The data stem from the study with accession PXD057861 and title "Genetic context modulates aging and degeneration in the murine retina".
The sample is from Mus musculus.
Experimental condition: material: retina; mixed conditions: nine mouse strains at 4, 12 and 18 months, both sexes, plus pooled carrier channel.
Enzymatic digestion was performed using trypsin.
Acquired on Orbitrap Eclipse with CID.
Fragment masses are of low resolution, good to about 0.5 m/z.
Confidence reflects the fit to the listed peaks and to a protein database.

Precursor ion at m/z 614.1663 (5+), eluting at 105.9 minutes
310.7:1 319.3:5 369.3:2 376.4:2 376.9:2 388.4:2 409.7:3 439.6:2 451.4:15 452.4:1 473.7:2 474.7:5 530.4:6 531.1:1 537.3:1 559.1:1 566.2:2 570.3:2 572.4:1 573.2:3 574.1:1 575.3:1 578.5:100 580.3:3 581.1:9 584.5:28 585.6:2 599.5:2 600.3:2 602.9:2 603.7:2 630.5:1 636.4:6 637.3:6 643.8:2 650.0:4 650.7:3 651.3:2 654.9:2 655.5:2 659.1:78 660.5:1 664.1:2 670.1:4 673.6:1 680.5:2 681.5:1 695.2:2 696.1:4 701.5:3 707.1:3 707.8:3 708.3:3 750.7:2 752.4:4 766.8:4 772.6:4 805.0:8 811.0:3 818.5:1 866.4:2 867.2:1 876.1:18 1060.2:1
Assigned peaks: 451.4 y1, 452.4 y1 iso1, 581.1 b8 2+, 659.1 y9 2+, 752.4 y3, 876.1 b11 2+
Plausible peptides:
1) [TMTpro]-VVDSLQLTGTK[TMTpro]PVATPVDWK[TMTpro] (0.90)
Molecular formula: C122[13C]21H235N27[15N]6O39 | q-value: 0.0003 | From protein: Peroxiredoxin-6 (Prdx6, O08709) | Species: Mus musculus